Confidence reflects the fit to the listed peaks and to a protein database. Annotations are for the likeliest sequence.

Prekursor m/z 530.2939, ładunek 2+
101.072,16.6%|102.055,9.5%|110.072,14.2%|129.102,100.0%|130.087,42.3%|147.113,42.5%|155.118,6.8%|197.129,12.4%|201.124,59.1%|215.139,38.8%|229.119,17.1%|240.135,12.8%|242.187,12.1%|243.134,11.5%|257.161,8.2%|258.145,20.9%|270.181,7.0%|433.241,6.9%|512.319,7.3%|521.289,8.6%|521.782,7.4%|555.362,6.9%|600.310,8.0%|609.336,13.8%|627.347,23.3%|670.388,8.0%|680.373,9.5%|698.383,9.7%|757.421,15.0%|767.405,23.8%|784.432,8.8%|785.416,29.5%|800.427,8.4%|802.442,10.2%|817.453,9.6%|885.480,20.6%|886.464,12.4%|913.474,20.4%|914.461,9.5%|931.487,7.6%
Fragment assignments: 147.113 is y1 | 433.241 is y4 | 817.453 is y7 | 243.134 is b2 | 512.319 is b4 | 627.347 is b5 | 698.383 is b6 | 785.416 is b7 | 913.474 is b8 | 129.102 is y1-18 | 130.087 is y1-17 | 257.161 is y2-18 | 258.145 is y2-17 | 800.427 is y7-17 | 609.336 is b5-18 | 680.373 is b6-18 | 767.405 is b7-18 | 102.055 is a1 | 215.139 is a2 | 670.388 is a6 | 757.421 is a7 | 885.480 is a8 | 521.289 is p-18^2 | 521.782 is p-17^2 | 101.072 is Imm-Q
Ranking: {"ELLRDASQK": "99%"}
Mods: none
Elemental formula: C44H78N14O16
Calculated monoisotopic mass: 1058.5720 Da
Intensity explained: 71%
Bonds covered: 6 of 8
Protein match: E3 ubiquitin-protein ligase RNF213 (Rnf213, E9Q555)
Taxon: Mus musculus
Neutral mass: 1058.573 Da
Residues the ladder does not order: E1-L2, L3-R4

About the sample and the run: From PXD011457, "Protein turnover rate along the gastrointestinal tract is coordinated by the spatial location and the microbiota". The specimen is from Mus musculus. Sample details: fraction: SAX fraction pH 11. Peptides were generated by digestion with trypsin. Peptide fragmentation: HCD.